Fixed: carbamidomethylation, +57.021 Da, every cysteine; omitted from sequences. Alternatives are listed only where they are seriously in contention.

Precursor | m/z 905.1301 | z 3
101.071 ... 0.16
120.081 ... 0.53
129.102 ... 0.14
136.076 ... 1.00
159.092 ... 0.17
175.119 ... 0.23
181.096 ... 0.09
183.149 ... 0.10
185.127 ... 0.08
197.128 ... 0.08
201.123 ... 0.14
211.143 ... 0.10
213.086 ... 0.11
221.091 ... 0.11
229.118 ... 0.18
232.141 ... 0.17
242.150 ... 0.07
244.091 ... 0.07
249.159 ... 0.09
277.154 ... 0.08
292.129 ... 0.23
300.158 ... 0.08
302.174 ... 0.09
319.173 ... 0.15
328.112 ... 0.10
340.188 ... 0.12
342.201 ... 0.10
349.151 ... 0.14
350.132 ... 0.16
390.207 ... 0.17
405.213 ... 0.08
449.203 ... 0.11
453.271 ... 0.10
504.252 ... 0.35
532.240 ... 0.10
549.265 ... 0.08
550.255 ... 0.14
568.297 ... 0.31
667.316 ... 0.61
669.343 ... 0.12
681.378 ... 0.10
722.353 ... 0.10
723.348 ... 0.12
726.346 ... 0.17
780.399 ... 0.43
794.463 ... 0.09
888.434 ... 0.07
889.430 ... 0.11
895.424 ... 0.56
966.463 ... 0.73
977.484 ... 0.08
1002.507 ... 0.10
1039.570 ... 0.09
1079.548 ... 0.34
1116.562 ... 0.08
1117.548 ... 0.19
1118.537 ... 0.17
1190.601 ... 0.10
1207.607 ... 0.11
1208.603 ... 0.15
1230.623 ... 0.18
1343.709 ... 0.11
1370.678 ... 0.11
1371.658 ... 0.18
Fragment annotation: 175.119 [y1 +R], 232.141 [y2 +G], 319.173 [y3 +S], 390.207 [y4 +A], 504.252 [y5 +N], 667.316 [y6 +Y], 780.399 [y7 +L], 895.424 [y8 +D], 966.463 [y9 +A], 1079.548 [y10 +L], 1207.607 [y11 +Q], 1370.678 [y12 +Y], 221.091 [b2 +YG], 350.132 [b3 +Q[Deamidated]], 449.203 [b4 +V], 550.255 [b5 +T], 889.430 [b8 +PLE], 1002.507 [b9 +I], 1117.548 [b10 +D], 1230.623 [b11 +I], 1343.709 [b12 +L], 532.240 [b5-H2O], 183.149 [internal-PL-CO], 185.127 [internal-LA], 201.123 [internal-VT], 211.143 [internal-PL], 229.118 [internal-Q[Deamidated]V], 242.150 [internal-QL], 249.159 [internal-LY-CO], 277.154 [internal-LY], 292.129 [internal-YQ], 340.188 [internal-PLE], 342.201 [internal-IDI], 349.151 [internal-YNA], 405.213 [internal-LYQ], 453.271 [internal-PLEI], 568.297 [internal-PLEID], 681.378 [internal-PLEIDI], 101.071 [imm Q], 136.076 [imm Y], 1208.603 [y11 M+1]
Match: YGQ[Deamidated]VTPLEIDILYQLADLYNASGR
Confidence: 95%
Close rivals: none close
Molecular formula: C123H189N29O40 | Calculated mass: 2712.3647 Da | Mass error: +1.4 ppm | Intensity explained: 75% | Bonds covered: 20 of 23 | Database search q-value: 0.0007 | Taxon: Mus musculus | Observed mass: 2712.368 Da

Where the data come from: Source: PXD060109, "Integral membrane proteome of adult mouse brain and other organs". Sample source (organism): Mus musculus. The sample: genotype: wild type; material: skeletal muscle; extract: integral membrane fraction (carbonate-extracted); time: adult. The digesting enzyme was trypsin.